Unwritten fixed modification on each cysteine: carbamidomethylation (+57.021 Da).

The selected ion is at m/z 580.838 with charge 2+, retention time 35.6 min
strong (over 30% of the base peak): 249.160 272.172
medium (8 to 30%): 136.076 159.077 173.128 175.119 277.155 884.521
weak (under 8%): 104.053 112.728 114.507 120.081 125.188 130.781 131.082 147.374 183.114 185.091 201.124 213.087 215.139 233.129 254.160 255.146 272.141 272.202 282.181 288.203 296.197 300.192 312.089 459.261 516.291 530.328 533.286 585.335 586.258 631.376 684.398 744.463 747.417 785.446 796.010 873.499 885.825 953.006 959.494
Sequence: YIVTVVVDPR
Confidence: 99%
Molecular formula: C54H89N13O15
Calculated mass: 1159.6601 Da
Bonds covered: 6 of 9
Protein match: Complement C3 isoform X1 (LOC106564830, A0A1S3L7F1)
Annotation:
* 272.172 = y2
* 249.160 = a2
* 136.076 = immonium Y
* 277.155 = b2
* 884.521 = y8
* 175.119 = y1
* 173.128 = internal VT-CO
* 785.446 = y7
* 585.335 = y5
* 201.124 = internal VT
* 213.087 = internal DP
* 459.261 = b4-H2O
* 255.146 = y2-NH3
* 282.181 = internal VTV-H2O
* 684.398 = y6
* 183.114 = internal VT-H2O
* 185.091 = internal DP-CO
* 300.192 = internal VTV
* 254.160 = y2-H2O

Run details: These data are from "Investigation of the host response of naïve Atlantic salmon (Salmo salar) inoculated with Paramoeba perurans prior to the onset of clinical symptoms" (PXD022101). The analysed material came from Salmo salar. Conditions of this sample: material: blood serum. The digest was prepared with trypsin. Recorded with HCD fragmentation (instrument: Q Exactive).